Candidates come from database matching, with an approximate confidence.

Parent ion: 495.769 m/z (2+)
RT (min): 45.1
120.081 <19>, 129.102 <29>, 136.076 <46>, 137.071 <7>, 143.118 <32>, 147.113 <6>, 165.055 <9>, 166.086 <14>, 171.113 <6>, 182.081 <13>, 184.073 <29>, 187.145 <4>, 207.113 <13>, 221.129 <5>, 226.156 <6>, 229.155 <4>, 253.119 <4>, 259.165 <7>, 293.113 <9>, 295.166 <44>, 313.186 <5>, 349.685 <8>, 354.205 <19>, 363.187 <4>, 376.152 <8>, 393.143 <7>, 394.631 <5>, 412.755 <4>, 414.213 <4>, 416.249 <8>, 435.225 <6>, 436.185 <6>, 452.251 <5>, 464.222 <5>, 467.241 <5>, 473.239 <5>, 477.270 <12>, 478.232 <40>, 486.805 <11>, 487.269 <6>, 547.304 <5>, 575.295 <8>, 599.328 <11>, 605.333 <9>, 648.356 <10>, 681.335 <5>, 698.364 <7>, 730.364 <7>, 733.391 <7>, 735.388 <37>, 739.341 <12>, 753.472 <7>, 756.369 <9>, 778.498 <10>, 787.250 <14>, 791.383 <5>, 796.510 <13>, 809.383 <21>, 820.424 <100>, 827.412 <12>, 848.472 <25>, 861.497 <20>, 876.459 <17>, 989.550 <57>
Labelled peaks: y1 at 147.11 | y5 at 605.33 | y6 at 733.39 | y7 at 820.42 | b2 at 171.11 | y1-18 at 129.10 | a2 at 143.12
Best candidate: AVSQDVLMK (confidence 99%)
Explained intensity: 21% | Backbone bonds with an ion: 4 of 8 | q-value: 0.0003 | From protein: Importin-13 (IPO13, O94829) | Taxon: Homo sapiens | Order not shown by the fragments: A1-V2, D5-M8

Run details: Material from Homo sapiens was analysed. Recorded for this sample: material: primary tumor tissue (colon); clinical group: colorectal adenocarcinoma; extract: HLA class I peptides (W6/32 immunoprecipitation). Digestion: none; peptides measured without protease treatment. MS used: Orbitrap Ascend.